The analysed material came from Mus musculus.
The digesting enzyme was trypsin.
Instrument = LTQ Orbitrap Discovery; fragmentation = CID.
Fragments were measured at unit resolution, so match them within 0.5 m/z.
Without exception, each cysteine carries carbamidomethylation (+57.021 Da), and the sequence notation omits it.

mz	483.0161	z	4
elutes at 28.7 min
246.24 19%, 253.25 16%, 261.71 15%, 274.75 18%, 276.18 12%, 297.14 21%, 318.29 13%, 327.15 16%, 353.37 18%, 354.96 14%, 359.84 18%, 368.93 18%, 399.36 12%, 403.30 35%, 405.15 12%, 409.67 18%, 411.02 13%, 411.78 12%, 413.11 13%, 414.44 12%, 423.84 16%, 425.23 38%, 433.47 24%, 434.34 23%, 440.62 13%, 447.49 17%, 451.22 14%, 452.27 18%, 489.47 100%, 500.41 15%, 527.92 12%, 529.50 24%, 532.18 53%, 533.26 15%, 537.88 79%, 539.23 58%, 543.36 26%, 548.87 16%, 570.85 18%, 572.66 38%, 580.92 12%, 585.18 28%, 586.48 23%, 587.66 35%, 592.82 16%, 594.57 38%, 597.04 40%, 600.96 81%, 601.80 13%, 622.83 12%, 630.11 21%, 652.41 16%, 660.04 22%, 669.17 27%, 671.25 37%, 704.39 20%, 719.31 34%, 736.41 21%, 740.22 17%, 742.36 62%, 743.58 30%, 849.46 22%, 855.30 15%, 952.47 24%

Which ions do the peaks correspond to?
543.36 y5 | 671.25 y6 +Q | 742.36 y7 +A | 855.30 y8 +L | 952.47 y9 +P | 704.39 y13 2+ | 539.23 y15 3+ +HA | 600.96 y17 3+ +GQ | 451.22 b4 | 261.71 b5 2+ +A | 736.41 b7 +AE(+14.02) | 849.46 b8 +I | 425.23 b8 2+ | 489.47 b9 2+ +Q | 537.88 b10 2+ +P | 594.57 b11 2+ +L | 630.11 b12 2+ +A | 719.31 b7-NH3 | 297.14 b3-NH3 or b6 2+

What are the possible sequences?
KGQHAAE(+14.02)IQPLAQSHATK [90%]

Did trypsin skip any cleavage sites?
No cut occurred after K1, so the count is 1.

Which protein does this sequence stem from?
Myoglobin (Mb, P04247), residues 80 to 97.

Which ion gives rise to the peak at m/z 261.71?
The peak at m/z 261.71 is assigned to b5 2+, which represents the first 5 residues (KGQHA), charge 2+.

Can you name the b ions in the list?
b4, b5, b7, b8, b9, b10, b11 and b12.